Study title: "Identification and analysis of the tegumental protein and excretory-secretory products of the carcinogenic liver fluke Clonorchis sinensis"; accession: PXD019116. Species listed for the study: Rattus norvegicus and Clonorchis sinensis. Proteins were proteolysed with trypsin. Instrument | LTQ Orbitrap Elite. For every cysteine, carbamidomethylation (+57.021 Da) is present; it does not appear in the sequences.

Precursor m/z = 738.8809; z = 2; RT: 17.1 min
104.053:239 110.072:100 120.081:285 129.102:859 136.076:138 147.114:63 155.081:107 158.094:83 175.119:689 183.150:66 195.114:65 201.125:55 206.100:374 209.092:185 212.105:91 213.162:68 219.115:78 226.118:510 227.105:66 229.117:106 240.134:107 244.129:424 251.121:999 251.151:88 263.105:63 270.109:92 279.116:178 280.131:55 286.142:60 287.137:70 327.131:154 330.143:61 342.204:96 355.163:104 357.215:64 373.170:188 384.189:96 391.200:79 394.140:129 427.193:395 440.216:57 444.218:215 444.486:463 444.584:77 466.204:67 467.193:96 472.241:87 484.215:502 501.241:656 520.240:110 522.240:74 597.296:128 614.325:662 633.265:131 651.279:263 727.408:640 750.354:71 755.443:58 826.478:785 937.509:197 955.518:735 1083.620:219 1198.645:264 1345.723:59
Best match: MFDKEVILGPGDR (prob. 0.99)
Mods: none | Calculated monoisotopic mass: 1475.7442 Da | Bonds covered: 10 of 12 | Protein: Uncharacterized protein (CLF_109936, G7YK00) | Neutral mass: 1475.747 Da
Peak labels:
immonium M	104.053
immonium F	120.081
internal GP	155.081
y(1)-NH3+	158.094
y(1)+	175.119
internal EV-CO	201.125
internal GPG	212.105
internal EV	229.117
internal DK	244.129
a(2)+	251.121
internal PGD	270.109
b(2)+	279.116
internal GPGD	327.131
y(3)-NH3+	330.143
internal EVI	342.204
internal DKE-H2O	355.163
internal KEV	357.215
internal DKE	373.170
internal FDK	391.200
b(3)+	394.140
y(4)-NH3+	427.193
y(4)+	444.218
internal DKEV	472.241
y(5)-NH3+	484.215
y(5)+	501.241
internal FDKE	520.240
b(4)+	522.240
y(6)-NH3+	597.296
y(6)+	614.325
b(5)-H2O+	633.265
b(5)+	651.279
y(7)+	727.408
b(6)+	750.354
y(8)+	826.478
y(9)-H2O+	937.509
y(9)+	955.518
y(10)+	1083.620
y(11)+	1198.645
y(12)+	1345.723